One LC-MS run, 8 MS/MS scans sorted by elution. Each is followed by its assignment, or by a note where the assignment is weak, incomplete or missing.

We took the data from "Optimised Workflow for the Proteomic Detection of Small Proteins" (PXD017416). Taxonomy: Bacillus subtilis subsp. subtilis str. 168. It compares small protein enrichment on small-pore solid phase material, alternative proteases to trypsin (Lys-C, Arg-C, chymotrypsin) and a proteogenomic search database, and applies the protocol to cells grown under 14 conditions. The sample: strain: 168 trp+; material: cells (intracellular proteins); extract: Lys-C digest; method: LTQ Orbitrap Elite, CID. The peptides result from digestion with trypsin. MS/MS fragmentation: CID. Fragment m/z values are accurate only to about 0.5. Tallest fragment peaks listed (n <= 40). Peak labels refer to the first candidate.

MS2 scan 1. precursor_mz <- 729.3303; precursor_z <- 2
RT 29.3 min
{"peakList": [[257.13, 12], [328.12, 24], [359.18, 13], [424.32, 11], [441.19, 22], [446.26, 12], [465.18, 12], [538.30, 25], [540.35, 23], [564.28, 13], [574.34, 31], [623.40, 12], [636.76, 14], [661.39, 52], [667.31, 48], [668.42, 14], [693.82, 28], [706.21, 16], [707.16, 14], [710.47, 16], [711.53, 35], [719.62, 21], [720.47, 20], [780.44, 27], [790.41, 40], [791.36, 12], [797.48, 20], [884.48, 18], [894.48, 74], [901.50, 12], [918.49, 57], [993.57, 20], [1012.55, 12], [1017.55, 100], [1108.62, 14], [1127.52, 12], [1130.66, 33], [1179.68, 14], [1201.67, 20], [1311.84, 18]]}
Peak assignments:
894.48: y7
667.31: y5
780.44: y6
993.57: y8
1108.62: y9
668.42: y5 isotope
1179.68: y10
564.28: b5
465.18: b4
Interpretation: YDADVNLE[+57.0215]YNGK (very weak); or YDADVNLEYNGK[+57.0215] (very weak)
Too few site-determining ions to place the modification firmly.

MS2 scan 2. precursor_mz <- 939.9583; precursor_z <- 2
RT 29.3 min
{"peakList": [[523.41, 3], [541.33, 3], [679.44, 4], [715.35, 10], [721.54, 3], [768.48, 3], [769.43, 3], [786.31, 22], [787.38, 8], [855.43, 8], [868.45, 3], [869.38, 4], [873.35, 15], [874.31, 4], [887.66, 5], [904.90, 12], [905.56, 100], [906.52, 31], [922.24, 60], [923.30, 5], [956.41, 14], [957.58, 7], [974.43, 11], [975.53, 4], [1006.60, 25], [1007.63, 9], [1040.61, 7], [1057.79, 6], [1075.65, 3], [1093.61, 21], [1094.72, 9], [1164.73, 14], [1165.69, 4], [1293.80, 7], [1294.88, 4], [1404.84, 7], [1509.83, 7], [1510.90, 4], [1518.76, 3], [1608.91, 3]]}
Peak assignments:
905.56: y8
906.52: y8 isotope
1006.60: y9
786.31: b8
1093.61: y10
873.35: b9
1164.73: y11
956.41: b10-H2O
904.90: y17^2+
974.43: b10
715.35: b7
1094.72: y10 isotope
1007.63: y9 isotope
787.38: b8 isotope
855.43: b9-H2O
1509.83: y14
1293.80: y12
887.66: y8-H2O
679.44: y6
975.53: b10 isotope
1294.88: y12 isotope
1165.69: y11 isotope
874.31: b9 isotope
1510.90: y14 isotope
1518.76: b15
1608.91: y15
769.43: b8-NH3
768.48: b8-H2O
1075.65: y10-H2O
Interpretation: AAQVSEEASTPQ[+0.9840]GFNTLK (strong); or AAQVSEEASTPQGFN[+0.9840]TLK (very weak)
Too few site-determining ions to place the modification firmly.
Mass error: +0.7 ppm | Cleavages seen: 10 of 17 | Taxon: Bacillus subtilis

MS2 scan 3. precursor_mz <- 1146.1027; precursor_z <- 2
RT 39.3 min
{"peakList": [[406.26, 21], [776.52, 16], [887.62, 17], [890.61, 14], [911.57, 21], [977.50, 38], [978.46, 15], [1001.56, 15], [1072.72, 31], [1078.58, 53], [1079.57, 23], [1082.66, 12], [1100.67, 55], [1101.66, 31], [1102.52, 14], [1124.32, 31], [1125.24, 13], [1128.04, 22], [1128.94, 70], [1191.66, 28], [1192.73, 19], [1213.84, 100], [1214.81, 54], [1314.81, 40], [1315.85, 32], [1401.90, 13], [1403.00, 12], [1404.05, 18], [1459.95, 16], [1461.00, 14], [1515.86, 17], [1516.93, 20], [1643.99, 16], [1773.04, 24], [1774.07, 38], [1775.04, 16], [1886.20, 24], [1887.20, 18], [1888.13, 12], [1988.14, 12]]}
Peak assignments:
1213.84: b10
1100.67: b9
1214.81: b10 isotope
1078.58: y11
1314.81: b11
977.50: y10
1315.85: b11 isotope
1072.72: a9
1101.66: b9 isotope
1191.66: y12
1773.04: b16
1886.20: b17
1079.57: y11 isotope
406.26: y4
911.57: y17^2+
1516.93: b13 isotope
1192.73: y12 isotope
1887.20: b17 isotope
887.62: b7
1515.86: b13
1643.99: b15
776.52: y8
978.46: y10 isotope
1001.56: b8
890.61: y9
1401.90: b12
1403.00: b12 isotope
1082.66: b9-H2O
Interpretation: [+57.0215]-AVIERFNNVLTSNGAEITGTK (weak); or AVIE[+57.0215]RFNNVLTSNGAEITGTK (very weak)
Too few site-determining ions to place the modification firmly.

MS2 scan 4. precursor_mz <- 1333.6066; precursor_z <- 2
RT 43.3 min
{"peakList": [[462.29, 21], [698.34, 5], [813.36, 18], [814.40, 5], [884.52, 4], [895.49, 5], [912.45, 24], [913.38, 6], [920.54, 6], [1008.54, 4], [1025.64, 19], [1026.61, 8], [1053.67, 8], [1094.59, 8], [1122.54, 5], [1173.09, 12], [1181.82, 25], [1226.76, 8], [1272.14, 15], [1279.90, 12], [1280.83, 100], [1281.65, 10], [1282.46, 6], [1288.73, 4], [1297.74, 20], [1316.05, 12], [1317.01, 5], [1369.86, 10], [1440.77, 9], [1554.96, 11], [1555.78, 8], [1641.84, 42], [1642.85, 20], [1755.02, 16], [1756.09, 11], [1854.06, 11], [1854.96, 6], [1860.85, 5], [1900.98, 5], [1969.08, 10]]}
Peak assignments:
1280.83: b12-NH3
1641.84: y15
1181.82: y22^2+
912.45: b8
462.29: y4
1297.74: b12
1642.85: y15 isotope
1025.64: b9
813.36: b7
1755.02: y16
1279.90: b12-H2O
1854.06: y17
1554.96: y14
1756.09: y16 isotope
1281.65: b12-NH3 isotope
1969.08: y18
1369.86: y12
1440.77: y13
1053.67: y19^2+
1094.59: b10-H2O
1226.76: b11
1026.61: b9 isotope
1555.78: y14 isotope
1854.96: y17 isotope
920.54: y8
913.38: b8 isotope
1122.54: y10
1860.85: b17
698.34: b6
895.49: b8-NH3
814.40: b7 isotope
884.52: a8
1008.54: b9-NH3
Interpretation: [+26.0157]-YDAANHDVISNASC[+57.0215]TTNC[+57.0215]LAPFAK (strong)
Mass error: +3.2 ppm | Cleavages seen: 13 of 23 | Taxon: Bacillus subtilis

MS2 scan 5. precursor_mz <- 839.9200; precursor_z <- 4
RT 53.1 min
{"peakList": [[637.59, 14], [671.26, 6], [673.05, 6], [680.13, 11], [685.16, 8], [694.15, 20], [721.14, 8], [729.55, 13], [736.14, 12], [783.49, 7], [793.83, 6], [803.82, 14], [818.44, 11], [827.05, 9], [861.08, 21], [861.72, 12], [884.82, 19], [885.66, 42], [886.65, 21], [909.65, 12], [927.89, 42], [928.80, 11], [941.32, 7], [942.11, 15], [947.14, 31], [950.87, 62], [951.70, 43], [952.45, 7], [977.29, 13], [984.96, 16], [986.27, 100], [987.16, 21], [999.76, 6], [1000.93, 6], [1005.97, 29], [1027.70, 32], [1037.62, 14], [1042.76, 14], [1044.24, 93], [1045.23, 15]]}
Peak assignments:
986.27: y17^2+
950.87: y16^2+
947.14: y24^3+
694.15: b11^2+
637.59: b10^2+
1042.76: y18^2+
729.55: b12^2+
793.83: b13^2+
Interpretation: YNQLLRIEDQLAETAQYHGINSFYN[+0.9840]LNK (very weak); or YNQLLRIEDQLAETAQYHGINSFYNLN[+0.9840]K (very weak); or YNQLLRIEDQLAETAQYHGIN[+0.9840]SFYNLNK (very weak); or YNQLLRIEDQLAETAQ[+0.9840]YHGINSFYNLNK (very weak)
Too few site-determining ions to place the modification firmly.

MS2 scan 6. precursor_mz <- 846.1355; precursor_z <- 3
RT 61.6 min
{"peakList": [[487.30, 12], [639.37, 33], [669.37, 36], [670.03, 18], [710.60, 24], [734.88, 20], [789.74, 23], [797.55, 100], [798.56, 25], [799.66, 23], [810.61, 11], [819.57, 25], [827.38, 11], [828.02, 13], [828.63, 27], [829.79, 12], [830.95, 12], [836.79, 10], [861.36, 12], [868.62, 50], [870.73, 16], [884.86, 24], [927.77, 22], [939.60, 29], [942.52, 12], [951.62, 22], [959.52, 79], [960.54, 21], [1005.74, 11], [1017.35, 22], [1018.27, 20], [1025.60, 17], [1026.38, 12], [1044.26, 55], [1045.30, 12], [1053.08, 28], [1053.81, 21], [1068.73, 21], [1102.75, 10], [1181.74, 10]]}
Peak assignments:
797.55: y7
959.52: b9
868.62: y8
669.37: b13-H2O^2+
939.60: y9
798.56: y7 isotope
789.74: y15^2+
1068.73: y10
960.54: b9 isotope
734.88: b14^2+
1025.60: b20^2+
870.73: b17^2+
942.52: b9-NH3
487.30: y4
1181.74: y11
Interpretation: VFAENGDLIPVTVIEAAPNVVLQK (strong)
Mass error: -4.0 ppm | Cleavages seen: 7 of 23 | Taxon: Bacillus subtilis

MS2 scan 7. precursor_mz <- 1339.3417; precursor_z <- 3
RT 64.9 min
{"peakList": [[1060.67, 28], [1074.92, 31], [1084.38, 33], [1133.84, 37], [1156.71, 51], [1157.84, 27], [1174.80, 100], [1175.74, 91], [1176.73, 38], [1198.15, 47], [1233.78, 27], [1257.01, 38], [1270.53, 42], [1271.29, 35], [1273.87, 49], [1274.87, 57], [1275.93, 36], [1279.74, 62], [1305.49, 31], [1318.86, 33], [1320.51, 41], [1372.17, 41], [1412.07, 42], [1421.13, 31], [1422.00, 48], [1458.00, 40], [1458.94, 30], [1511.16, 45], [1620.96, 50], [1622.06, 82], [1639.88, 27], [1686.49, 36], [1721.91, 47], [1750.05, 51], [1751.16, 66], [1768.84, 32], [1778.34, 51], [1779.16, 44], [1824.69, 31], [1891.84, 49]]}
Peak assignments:
1174.80: y11
1175.74: y11 isotope
1751.16: y16 isotope
1750.05: y16
1620.96: y15
1273.87: y12
1422.00: b28^2+
1721.91: b34^2+
1458.00: y14
1686.49: b33^2+
1824.69: y35^2+
1458.94: y14 isotope
1060.67: y10
1639.88: b17
Interpretation: VIGVGGGGNNAVNR[+0.9840]MIENEVQ[+0.9840]GVEYIAVNTDAQALNLSK (very weak); or VIGVGGGGNNAVNR[+0.9840]MIEN[+0.9840]EVQGVEYIAVNTDAQALNLSK (very weak); or VIGVGGGGNNAVNRMIEN[+0.9840]EVQ[+0.9840]GVEYIAVNTDAQALNLSK (very weak); or VIGVGGGGNNAVN[+0.9840]R[+0.9840]MIENEVQGVEYIAVNTDAQALNLSK (very weak)
Too few site-determining ions to place the modification firmly.

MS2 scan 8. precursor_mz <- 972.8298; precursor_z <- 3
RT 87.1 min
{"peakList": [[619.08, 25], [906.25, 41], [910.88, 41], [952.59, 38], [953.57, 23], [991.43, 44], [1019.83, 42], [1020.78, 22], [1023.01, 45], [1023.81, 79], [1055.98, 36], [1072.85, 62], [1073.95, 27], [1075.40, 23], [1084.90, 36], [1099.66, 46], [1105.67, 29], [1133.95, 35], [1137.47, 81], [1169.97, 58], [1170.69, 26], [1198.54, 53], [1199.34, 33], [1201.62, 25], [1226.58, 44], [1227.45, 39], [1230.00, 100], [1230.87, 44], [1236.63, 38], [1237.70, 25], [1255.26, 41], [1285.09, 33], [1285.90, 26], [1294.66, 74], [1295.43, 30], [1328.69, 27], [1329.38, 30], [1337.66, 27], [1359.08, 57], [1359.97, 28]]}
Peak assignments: -
Interpretation: none found